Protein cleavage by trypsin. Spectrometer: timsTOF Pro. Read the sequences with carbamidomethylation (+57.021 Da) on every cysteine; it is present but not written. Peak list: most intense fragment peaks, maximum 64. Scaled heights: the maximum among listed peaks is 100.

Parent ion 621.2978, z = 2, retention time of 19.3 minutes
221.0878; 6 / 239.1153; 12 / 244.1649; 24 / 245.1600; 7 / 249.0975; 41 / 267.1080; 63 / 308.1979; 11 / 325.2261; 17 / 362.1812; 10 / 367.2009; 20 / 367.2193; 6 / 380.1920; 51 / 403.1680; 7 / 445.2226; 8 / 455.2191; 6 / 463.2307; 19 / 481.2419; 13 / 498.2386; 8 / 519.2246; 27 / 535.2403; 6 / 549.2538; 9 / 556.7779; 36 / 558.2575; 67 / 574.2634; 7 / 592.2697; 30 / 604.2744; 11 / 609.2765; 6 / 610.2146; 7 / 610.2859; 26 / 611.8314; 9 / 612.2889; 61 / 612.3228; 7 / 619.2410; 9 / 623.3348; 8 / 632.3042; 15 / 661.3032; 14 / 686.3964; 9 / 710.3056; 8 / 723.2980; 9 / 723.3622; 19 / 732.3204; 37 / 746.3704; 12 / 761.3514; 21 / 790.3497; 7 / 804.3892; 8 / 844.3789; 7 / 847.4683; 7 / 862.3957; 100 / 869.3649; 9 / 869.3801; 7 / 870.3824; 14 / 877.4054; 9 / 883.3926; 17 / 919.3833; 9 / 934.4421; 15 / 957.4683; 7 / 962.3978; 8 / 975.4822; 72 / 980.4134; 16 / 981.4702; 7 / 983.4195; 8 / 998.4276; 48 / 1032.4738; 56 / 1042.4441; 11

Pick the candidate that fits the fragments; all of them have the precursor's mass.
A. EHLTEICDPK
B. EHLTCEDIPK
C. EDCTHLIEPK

Choose A, EHLTEICDPK.

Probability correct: 90%
Next best: EHITEICDPK (prob. 10%)
Identified fragments (first sequence): 862.3957 y_7, 975.4822 y_8, 267.1080 b_2, 612.2889 parent-H2O^2, 380.1920 b_3, 998.4276 b_8, 249.0975 b_2-H2O, 556.7779 y_9^2, 592.2697 b_5-H2O, 519.2246 y_4, 610.2859 b_5, 244.1649 y_2, 761.3514 y_6, 723.3622 b_6, 463.2307 b_4-H2O, 883.3926 b_7, 980.4134 b_8-H2O, 632.3042 y_5, 481.2419 b_4, 239.1153 a_2, 362.1812 b_6^2, 957.4683 y_8-H2O, 844.3789 y_7-H2O